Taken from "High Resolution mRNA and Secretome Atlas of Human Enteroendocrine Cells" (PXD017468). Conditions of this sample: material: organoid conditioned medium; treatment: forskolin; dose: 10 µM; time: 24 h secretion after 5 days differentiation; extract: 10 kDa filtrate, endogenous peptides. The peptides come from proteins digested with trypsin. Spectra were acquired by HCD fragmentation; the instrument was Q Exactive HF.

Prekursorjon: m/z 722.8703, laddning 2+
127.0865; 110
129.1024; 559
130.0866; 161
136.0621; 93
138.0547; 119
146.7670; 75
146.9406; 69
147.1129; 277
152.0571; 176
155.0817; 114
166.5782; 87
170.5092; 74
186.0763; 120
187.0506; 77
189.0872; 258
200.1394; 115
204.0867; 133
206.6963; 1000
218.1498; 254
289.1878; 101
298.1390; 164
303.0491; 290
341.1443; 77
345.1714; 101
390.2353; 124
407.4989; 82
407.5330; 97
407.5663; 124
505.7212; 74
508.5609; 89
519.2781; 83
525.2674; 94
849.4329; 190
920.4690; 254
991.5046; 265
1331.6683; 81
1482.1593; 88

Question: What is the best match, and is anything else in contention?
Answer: LGGPEAAKSDETAAK [99%]

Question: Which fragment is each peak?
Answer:
129.10,y1-H2O+
147.11,y1+
991.50,y10+
218.15,y2+
920.47,y9+
849.43,y8+
298.14,int(PEA)
130.09,y1-NH3+
390.24,y4+
200.14,a3+
289.19,y3+
525.27,b6+
519.28,y5+
341.14,int(GGPE)